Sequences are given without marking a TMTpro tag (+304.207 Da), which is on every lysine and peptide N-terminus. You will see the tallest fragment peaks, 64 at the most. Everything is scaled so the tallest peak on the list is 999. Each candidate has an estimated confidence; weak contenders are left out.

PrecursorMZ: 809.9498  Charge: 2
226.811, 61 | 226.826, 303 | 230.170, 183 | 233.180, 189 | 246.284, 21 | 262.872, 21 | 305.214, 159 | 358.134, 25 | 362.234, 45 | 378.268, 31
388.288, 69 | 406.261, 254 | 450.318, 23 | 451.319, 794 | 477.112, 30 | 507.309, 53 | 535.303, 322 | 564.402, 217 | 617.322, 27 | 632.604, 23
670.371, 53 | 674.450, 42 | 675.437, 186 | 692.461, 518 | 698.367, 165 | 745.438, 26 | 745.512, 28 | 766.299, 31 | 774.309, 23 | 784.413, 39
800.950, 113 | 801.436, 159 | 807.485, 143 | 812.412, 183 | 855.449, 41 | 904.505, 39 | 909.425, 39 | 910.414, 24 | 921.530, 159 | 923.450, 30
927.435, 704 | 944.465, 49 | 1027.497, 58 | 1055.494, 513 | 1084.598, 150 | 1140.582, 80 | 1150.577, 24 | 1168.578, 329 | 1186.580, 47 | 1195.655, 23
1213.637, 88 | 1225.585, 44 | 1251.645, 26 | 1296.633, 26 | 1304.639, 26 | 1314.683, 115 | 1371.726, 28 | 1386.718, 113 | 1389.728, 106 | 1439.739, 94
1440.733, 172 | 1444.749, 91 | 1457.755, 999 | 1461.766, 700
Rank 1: TEYNDQIK - 99%
Modifications: only the fixed ones; Formula: C59[13C]14H117N13[15N]4O23; Monoisotopic mass: 1617.8859 Da; Precursor error: -0.5 ppm; Intensity explained: 60%; Cleavages seen: 7 of 7; Protein match: Coiled coil domain-containing protein (Bd3498, Q6MHP2); Protein positions: 78-85; Protein's organism: Bdellovibrio bacteriovorus; Observed mass: 1617.885 Da
Peak annotations: 305.214 cleaved tag | 358.134 int NDQ | 378.268 a1 | 406.261 b1 | 451.319 y1 | 507.309 a2 | 535.303 b2 | 564.402 y2 | 670.371 a3 | 674.450 y3-H2O | 675.437 y3-NH3 | 692.461 y3 | 698.367 b3 | 784.413 a4 | 800.950 parent-H2O 2+ | 801.436 parent-NH3 2+ | 807.485 y4 | 812.412 b4 | 904.505 y5-NH3 | 909.425 b5-H2O | 910.414 b5-NH3 | 921.530 y5 | 927.435 b5 | 1027.497 a6 | 1055.494 b6 | 1084.598 y6 | 1140.582 a7 | 1150.577 b7-H2O | 1168.578 b7 | 1213.637 y7

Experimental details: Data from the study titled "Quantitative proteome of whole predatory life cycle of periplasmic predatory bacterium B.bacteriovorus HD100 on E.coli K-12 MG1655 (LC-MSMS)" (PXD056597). Organism of origin: Bdellovibrio bacteriovorus HD100. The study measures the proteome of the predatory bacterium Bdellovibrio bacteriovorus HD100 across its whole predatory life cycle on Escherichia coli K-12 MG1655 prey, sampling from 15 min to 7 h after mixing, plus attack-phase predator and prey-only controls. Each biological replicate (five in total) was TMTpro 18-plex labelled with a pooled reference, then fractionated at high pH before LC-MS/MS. Recorded for this sample: strain: HD100 and K-12 MG1655; material: cell pellet; genotype: wild type; medium: Ca/HEPES buffer. The digest was prepared with trypsin. Instrument | Orbitrap Fusion Lumos.